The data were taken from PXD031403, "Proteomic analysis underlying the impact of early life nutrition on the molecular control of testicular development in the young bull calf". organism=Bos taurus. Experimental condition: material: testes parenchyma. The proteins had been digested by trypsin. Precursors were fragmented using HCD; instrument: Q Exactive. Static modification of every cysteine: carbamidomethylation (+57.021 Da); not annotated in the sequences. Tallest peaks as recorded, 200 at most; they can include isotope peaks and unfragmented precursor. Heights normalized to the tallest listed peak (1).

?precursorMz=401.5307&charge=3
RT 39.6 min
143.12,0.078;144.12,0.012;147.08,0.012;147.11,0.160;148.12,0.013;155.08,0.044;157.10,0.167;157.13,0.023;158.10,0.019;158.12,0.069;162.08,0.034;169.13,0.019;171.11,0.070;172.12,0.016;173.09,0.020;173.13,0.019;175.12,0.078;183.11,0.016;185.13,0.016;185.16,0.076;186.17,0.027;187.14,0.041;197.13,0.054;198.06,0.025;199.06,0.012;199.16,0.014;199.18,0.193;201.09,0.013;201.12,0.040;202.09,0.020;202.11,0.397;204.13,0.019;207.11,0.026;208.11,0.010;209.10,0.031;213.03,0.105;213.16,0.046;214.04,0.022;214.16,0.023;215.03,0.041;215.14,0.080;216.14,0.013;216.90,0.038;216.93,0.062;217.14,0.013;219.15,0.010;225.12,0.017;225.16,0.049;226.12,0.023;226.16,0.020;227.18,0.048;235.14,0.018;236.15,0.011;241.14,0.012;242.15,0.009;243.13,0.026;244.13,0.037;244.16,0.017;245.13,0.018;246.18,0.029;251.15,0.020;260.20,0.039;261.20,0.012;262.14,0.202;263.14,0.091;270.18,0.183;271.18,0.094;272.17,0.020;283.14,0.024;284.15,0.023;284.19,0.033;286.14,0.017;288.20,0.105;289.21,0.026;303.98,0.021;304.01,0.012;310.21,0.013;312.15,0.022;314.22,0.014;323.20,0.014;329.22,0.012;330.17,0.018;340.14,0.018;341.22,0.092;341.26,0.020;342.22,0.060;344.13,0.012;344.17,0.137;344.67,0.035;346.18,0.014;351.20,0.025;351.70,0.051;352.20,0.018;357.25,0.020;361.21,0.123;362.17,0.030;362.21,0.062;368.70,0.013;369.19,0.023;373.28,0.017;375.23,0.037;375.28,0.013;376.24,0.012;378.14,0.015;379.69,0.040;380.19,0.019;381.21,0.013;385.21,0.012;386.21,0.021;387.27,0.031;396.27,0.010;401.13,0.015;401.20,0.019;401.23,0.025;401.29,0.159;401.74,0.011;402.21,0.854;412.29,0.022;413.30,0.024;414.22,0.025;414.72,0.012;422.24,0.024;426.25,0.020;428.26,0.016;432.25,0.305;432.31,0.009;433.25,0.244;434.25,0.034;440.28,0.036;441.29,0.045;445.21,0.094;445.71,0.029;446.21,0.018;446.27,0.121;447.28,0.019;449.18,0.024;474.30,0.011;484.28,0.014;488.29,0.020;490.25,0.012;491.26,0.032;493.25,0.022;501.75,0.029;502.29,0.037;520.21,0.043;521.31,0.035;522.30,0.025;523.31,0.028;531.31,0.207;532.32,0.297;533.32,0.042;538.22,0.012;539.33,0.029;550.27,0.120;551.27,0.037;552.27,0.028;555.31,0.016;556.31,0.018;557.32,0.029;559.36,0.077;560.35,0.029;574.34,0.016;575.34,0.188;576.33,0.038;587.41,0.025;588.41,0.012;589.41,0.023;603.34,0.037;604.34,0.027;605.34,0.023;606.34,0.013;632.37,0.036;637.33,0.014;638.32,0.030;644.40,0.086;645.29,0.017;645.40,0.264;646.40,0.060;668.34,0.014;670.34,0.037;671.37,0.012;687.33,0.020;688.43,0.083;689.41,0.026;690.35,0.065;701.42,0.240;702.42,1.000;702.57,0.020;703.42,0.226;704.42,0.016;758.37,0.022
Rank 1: EALMAHGFGNR
Assignment confidence: good
Elemental formula: C51H79N17O15S
Mass error: +3.4 ppm
Bond coverage: 7 of 10
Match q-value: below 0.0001
Protein match: Delta-aminolevulinic acid dehydratase (ALAD, Q58DK5)
Protein positions: 180-190
Observed mass: 1201.570 Da
Fragment assignments:
  173.09 a2
  175.12 y1
  201.09 b2
  344.17 y6 2+
  344.67 y6 2+ 13C
  346.18 y3
  379.69 y7 2+
  380.19 y7 2+ 13C
  445.21 b4
  446.21 b4 13C
  493.25 y4
  501.75 y9 2+
  550.27 y5
  551.27 y5 13C
  687.33 y6
  758.37 y7
Apparently also in the isolation window: VGLVAVDK [z=2] - y1 147.11, b2 157.10, y2 262.14, b3 270.18, y3 361.21, y4 432.25, b5 440.28, y5 531.31, y6 644.40, y7 701.42